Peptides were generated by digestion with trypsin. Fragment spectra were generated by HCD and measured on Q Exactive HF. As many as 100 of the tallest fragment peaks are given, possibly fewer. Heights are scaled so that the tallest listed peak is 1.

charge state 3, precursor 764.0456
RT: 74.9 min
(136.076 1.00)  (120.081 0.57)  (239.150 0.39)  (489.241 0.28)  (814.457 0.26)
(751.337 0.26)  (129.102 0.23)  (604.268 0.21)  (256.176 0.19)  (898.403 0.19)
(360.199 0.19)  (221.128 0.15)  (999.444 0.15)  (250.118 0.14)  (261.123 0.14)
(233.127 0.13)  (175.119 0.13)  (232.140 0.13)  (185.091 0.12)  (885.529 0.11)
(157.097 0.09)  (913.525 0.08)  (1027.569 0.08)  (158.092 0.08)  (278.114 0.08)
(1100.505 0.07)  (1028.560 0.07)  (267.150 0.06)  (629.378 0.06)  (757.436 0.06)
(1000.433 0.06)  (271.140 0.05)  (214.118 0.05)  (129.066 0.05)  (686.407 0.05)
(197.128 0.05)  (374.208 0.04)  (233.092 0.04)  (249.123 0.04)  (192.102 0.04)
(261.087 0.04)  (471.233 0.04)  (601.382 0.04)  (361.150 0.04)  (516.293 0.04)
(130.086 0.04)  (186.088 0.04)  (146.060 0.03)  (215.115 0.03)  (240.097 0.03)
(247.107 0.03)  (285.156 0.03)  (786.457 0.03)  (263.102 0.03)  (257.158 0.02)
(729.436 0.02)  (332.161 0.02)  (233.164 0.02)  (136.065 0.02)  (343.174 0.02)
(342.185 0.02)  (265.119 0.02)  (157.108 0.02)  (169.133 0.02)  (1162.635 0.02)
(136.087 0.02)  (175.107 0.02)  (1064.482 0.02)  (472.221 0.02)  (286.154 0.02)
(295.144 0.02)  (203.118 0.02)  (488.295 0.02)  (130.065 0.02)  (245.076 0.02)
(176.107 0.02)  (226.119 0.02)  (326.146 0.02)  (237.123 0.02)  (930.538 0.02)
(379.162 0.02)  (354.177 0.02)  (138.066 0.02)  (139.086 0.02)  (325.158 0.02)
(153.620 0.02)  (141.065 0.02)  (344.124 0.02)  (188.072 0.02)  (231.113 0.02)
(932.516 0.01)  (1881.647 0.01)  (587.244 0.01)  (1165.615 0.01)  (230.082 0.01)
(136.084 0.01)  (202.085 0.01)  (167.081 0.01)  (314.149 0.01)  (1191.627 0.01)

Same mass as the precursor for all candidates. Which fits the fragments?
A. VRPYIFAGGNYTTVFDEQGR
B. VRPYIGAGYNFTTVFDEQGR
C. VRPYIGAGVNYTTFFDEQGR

C, namely VRPYIGAGVNYTTFFDEQGR. Matching the b and y ions to the spectrum gives 9 for A, 12 for B and 16 for C.

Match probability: 99%
Interpreted peaks: 120.081 is b2-NH3++, 129.066 is GA internal, 129.102 is GV-CO internal, 136.076 is Imm-Y, 157.097 is GV internal, 157.108 is y1-H2O, 158.092 is y1-NH3, 175.119 is y1, 186.088 is QG internal, 214.118 is VN internal, 215.115 is y2-NH3, 221.128 is TF-CO internal, 231.113 is TF-H2O internal, 232.140 is y2, 233.127 is PY-CO internal, 237.123 is YT-CO internal, 239.150 is b2-NH3, 245.076 is DE internal, 247.107 is YT-H2O internal, 249.123 is TF internal, 250.118 is NY-CO internal, 256.176 is b2, 261.123 is PY internal, 263.102 is FD internal, 265.119 is YT internal, 267.150 is FF-CO internal, 271.140 is GVN internal, 278.114 is NY internal, 285.156 is GAGV internal, 295.144 is FF internal, 343.174 is y3-NH3, 360.199 is y3, 361.150 is NYT-H2O internal, 374.208 is PYI internal, 379.162 is NYT internal, 471.233 is y4-H2O, 472.221 is y4-NH3, 488.295 is a4, 489.241 is y4, 516.293 is b4, 587.244 is y5-NH3, 601.382 is a5, 604.268 is y5, 629.378 is b5, 729.436 is a7, 751.337 is y6, 757.436 is b7, 786.457 is a8, 814.457 is b8, 885.529 is a9, 898.403 is y7, 913.525 is b9, 999.444 is y8, 1027.569 is b10, 1100.505 is y9